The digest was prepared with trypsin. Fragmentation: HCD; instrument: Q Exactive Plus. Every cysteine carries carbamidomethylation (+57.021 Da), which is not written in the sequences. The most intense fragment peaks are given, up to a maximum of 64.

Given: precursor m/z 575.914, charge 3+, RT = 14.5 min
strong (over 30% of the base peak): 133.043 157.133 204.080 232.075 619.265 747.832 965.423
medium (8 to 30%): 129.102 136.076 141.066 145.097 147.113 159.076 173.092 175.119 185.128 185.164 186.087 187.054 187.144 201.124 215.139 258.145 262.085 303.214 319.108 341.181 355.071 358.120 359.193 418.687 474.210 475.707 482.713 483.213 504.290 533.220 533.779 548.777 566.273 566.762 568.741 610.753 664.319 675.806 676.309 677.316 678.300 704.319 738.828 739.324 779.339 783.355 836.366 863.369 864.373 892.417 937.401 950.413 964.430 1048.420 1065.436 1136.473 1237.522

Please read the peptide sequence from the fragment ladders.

Charge 3+ and m/z 575.914 put the neutral mass of the precursor at 1724.720 Da.

Stepping through the y ions from the C-terminus, beginning from water plus a proton (19.018):
y1 175.119: +156.101 = R
y2 303.214: +128.095 = K
y4 504.290: +201.076 = a gap that could be N + S
y5 664.319: +160.029 = C(+57.02)
y6 779.339: +115.020 = D
y7 836.366: +57.027 = G
y8 950.413: +114.047 = N
y9 1065.436: +115.023 = D
y10 1136.473: +71.037 = A
y11 1237.522: +101.049 = T
Spacing between the final y ion and MH+: 488.21 = a stretch of undetermined residues

With a proton (1.007) as the starting point, the b ladder from the N-terminus reads:
b2 232.075: +231.068 = a gap that could be A + C(+57.02)
b3 319.108: +87.033 = S

From b 319.108, y 1237.522 and the neutral mass: 170.10 = a gap that could be A + V, or G + L/I

Result: {231.068}S{170.10}TADNGDC{201.076}KR, incomplete where a mass is shown.

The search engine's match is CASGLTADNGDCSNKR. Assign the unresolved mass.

The gap of 231.068 is C[+57.0215]A, calculated 231.068.
The gap of 170.10 is GL, calculated 170.106.
The gap of 201.076 is SN, calculated 201.075.
The whole peptide comes to 1724.721 Da, against 1724.720 measured.

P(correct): 99%
Explained peaks:
- 133.043: a1
- 141.066: internal-AS-H2O
- 145.097: internal-TA-CO
- 159.076: internal-AS
- 173.092: internal-TA
- 175.119: y1
- 187.144: internal-LT-CO
- 204.080: a2
- 215.139: internal-LT
- 232.075: b2
- 258.145: internal-SGL
- 303.214: y2
- 319.108: b3
- 358.120: b4-H2O
- 359.193: internal-SGLT
- 418.687: y7^2
- 475.707: y8^2
- 504.290: y4
- 533.220: y9^2
- 568.741: y10^2
- 610.753: y11-NH3^2
- 619.265: y11^2
- 664.319: y5
- 675.806: y12^2
- 676.309: y12^2 M+1
- 704.319: y13^2
- 738.828: y14-H2O^2
- 739.324: y14-NH3^2
- 747.832: y14^2
- 779.339: y6
- 783.355: y15^2
- 836.366: y7
- 863.369: prec^2
- 950.413: y8
- 1048.420: y9-NH3
- 1065.436: y9
- 1136.473: y10
- 1237.522: y11